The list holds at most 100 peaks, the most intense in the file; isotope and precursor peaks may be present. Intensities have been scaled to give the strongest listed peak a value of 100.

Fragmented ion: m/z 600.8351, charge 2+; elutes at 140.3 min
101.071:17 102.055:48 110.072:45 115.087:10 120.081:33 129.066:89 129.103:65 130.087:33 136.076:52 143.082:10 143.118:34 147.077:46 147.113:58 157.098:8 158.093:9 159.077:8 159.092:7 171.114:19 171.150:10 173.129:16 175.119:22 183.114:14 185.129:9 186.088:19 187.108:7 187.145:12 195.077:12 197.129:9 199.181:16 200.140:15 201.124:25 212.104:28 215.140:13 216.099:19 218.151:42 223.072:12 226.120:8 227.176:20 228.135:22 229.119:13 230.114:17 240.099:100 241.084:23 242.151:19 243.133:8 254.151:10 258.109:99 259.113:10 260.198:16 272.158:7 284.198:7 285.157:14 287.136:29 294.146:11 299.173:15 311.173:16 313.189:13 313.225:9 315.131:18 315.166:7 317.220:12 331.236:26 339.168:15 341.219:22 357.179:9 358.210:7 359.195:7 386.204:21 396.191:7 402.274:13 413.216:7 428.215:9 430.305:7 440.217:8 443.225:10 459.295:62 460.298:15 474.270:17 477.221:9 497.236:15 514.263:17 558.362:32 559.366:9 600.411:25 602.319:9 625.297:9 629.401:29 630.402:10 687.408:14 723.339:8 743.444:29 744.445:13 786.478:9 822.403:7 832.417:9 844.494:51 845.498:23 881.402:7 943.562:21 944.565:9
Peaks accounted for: 147.11 y1 | 218.15 y2 | 331.24 y3 | 402.27 y4 | 459.30 y5 | 558.36 y6 | 629.40 y7 | 743.44 y8 | 844.49 y9 | 943.56 y10 | 258.11 b2 | 357.18 b3 | 129.10 y1-H2O | 130.09 y1-NH3 | 200.14 y2-H2O | 201.12 y2-NH3 | 313.23 y3-H2O | 240.10 b2-H2O | 241.08 b2-NH3 | 339.17 b3-H2O | 440.22 b4-H2O | 625.30 b6-H2O | 102.06 a1 | 230.11 a2 | 228.14 internal-AVG | 242.15 internal-GAL | 285.16 internal-NAV | 287.14 internal-TNA | 299.17 internal-AVGA | 313.19 internal-GALA | 315.17 internal-VTN | 341.22 internal-VGAL | 386.20 internal-VTNA | 443.23 internal-QVTN | 101.07 immonium Q | 259.11 b2 M+1 | 460.30 y5 M+1 | 559.37 y6 M+1 | 630.40 y7 M+1 | 744.45 y8 M+1 | 845.50 y9 M+1 | 944.57 y10 M+1
Putative peptide: EQVTNAVGALAK
How sure: 0.99
Mods: none | Calculated mass: 1199.6510 Da | Error: +3.9 ppm | Explained intensity: 55% | Bond coverage: 10 of 11 | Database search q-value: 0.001

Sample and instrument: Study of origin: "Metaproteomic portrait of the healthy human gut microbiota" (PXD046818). The sample: organism: human gut metagenome; material: feces; clinical group: healthy. For digestion, trypsin was used. Fragmentation was carried out by HCD, with orbitrap as the instrument.